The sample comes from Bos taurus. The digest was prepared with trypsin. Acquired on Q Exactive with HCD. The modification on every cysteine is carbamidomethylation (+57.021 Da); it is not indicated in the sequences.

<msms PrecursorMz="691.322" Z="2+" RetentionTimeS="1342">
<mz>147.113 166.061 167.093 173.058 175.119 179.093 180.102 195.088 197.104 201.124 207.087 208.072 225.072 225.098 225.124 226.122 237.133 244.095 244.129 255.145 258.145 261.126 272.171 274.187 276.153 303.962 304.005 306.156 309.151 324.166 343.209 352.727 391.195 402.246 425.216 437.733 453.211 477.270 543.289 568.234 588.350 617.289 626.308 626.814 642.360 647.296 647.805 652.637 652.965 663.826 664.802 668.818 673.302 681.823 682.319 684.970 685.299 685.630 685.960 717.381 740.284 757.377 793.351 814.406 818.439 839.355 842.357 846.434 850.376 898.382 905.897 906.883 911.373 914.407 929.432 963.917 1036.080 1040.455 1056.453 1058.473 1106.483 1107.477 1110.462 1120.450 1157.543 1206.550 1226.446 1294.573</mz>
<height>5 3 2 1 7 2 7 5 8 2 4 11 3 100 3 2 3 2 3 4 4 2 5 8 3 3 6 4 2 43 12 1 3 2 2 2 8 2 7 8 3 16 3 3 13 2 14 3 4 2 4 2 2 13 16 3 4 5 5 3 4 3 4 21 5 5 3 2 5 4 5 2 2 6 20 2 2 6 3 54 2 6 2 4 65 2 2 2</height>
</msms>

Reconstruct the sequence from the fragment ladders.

The precursor ion (m/z 691.322, charge 2+) has a neutral mass of 1380.629 Da.

Beginning at water plus a proton (19.018), read the y ions from the C-terminus:
y1 175.119: +156.101 = R
y2 272.171: +97.052 = P
y3 343.209: +71.038 = A
y5 543.289: +200.080 = a gap that may be A + E (this step gives no order)
y6 642.360: +99.071 = V
y7 757.377: +115.017 = D
y8 814.406: +57.029 = G
y9 929.432: +115.026 = D
y10 1058.473: +129.041 = E
y11 1157.543: +99.070 = V
The whole peptide (MH+) lies 224.09 above the last y ion, matching a gap that may be H + S (this step gives no order)

With a proton (1.007) as the starting point, the b ladder from the N-terminus reads:
b2 225.098: +224.091 = a gap that may be H + S (this step gives no order)
b3 324.166: +99.068 = V
b4 453.211: +129.045 = E
b5 568.234: +115.023 = D
b7 740.284: +172.050 = a gap that may be D + G (this step gives no order)
b8 839.355: +99.071 = V
b 1110.462: +271.107 = a gap of unknown composition
From the final b ion to the full peptide (MH+, water subtracted): 253.16 = a gap that may be P + R (this step gives no order)

Sequence with mass gaps: (224.091 Da)VEDGDV(200.080 Da)APR.

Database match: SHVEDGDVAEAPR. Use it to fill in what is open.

The gap of 224.091 is SH, calculated 224.091.
The gap of 200.080 is AE, calculated 200.080.
Total: 1380.627 Da calculated, 1380.629 Da from the precursor.

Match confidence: very strong
Peak labels: b2 = 225.098 | y11 = 1157.543 | y10 = 1058.473 | b3 = 324.166 | y8 = 814.406 | y9 = 929.432 | parent-H2O^2 = 682.319 | y12^2 = 647.805 | y6 = 642.360 | y3 = 343.209 | b4 = 453.211 | b5 = 568.234 | a2 = 197.104 | y5 = 543.289 | y1 = 175.119 | y10-H2O = 1040.455 | b8 = 839.355 | y2 = 272.171 | b3-H2O = 306.156 | b7 = 740.284 | b2-H2O = 207.087 | y2-NH3 = 255.145 | y7 = 757.377 | internal HV = 237.133 | b11 = 1110.462 | a4 = 425.216